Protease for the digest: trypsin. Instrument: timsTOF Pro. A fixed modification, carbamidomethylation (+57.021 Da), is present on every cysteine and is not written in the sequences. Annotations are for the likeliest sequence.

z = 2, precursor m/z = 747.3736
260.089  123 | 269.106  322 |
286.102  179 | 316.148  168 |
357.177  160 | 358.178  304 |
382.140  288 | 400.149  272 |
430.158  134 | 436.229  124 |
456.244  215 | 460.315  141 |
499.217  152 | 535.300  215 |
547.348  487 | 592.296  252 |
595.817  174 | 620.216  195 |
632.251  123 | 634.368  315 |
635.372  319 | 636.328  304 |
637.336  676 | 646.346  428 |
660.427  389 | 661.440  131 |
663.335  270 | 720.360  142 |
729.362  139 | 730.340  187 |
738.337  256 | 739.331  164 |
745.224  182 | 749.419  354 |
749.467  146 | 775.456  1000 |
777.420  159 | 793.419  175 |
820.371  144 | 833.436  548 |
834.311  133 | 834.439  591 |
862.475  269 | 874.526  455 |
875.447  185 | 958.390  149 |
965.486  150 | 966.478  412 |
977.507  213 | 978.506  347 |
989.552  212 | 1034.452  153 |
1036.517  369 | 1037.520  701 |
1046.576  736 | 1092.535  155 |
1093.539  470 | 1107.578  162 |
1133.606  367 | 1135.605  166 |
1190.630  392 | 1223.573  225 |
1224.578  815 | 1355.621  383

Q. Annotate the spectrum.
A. {"775.456": "y7", "1046.576": "y10", "637.336": "y13-H2O++", "547.348": "y5", "874.526": "y8", "646.346": "y13++", "1190.630": "y12", "660.427": "y6", "1133.606": "y11", "989.552": "y9", "620.216": "b7", "286.102": "b3-H2O", "595.817": "y12++", "316.148": "int DIS", "460.315": "y4", "430.158": "b5-H2O", "834.311": "b9", "260.089": "int SGD"}

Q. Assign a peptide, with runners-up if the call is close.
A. DSTGSGDVDISTIVK (0.99)
Further peaks fit a co-eluting peptide: HMMDDDLVVFNR [z=2] - b2 269.106, b3 400.149, y3 436.229, y4 535.300, y5 634.368, b6 745.224, y7 862.475, y8 977.507, y9 1092.535, y10 1223.573